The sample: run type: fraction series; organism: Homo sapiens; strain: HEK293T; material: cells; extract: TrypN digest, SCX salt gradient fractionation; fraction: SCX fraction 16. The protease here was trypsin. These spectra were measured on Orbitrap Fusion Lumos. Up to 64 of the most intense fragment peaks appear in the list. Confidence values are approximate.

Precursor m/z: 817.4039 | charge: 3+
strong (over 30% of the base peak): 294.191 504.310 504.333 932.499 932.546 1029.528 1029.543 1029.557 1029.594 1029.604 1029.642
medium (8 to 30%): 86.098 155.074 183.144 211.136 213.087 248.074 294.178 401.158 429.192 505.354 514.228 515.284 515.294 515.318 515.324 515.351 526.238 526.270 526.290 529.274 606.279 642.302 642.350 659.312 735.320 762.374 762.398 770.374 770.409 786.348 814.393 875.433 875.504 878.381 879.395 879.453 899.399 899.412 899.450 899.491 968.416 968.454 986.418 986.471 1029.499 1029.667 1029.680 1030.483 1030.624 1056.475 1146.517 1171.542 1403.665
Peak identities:
294.178  y2 +FK
504.310  y4 +PL
762.398  y6 +EE
875.504  y7 +L
932.499  y8 +G
1029.557  y9 +P
515.284  y9++
211.136  b2 +LP
514.228  b5 +STD
642.302  b6 +Q
770.374  b7 +Q
899.412  b8 +E
986.418  b9 +S
1146.517  b10 +C[+57.0215]
968.416  b9-H2O
183.144  a2
401.158  internal PSTD
429.192  internal GLEE
86.098  immonium L/I
Peptide call: LPSTDQQESC[+57.0215]SSTPGLEEPLFK (99%)
Mods: carbamidomethylation on C10
Mass error: +23.6 ppm
Explained intensity: 32%
Bonds covered: 13 of 21
Measured neutral mass: 2449.190 Da